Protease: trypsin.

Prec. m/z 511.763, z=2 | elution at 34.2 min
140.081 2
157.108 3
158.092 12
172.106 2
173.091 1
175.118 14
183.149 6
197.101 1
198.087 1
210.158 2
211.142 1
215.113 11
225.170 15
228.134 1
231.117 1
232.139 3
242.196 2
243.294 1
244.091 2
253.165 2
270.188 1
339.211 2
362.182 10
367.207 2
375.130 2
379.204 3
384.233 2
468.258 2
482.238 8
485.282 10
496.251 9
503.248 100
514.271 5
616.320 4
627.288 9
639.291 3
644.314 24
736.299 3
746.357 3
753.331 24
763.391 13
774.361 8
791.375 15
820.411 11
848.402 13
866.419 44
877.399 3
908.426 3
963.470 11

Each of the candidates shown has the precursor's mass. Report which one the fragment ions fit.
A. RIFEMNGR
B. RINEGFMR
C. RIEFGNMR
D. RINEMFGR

The answer is D, RINEMFGR.

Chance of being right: 99%
Fragment ions: 175.118 is y1; 232.139 is y2; 379.204 is y3; 639.291 is y5; 753.331 is y6; 866.419 is y7; 270.188 is b2; 384.233 is b3; 644.314 is b5; 791.375 is b6; 848.402 is b7; 157.108 is y1-H2O; 158.092 is y1-NH3; 215.113 is y2-NH3; 362.182 is y3-NH3; 736.299 is y6-NH3; 253.165 is b2-NH3; 367.207 is b3-NH3; 496.251 is b4-NH3; 627.288 is b5-NH3; 774.361 is b6-NH3; 242.196 is a2; 616.320 is a5; 763.391 is a6; 820.411 is a7; 503.248 is parent-NH3++; 228.134 is int. IN; 244.091 is int. NE; 375.130 is int. NEM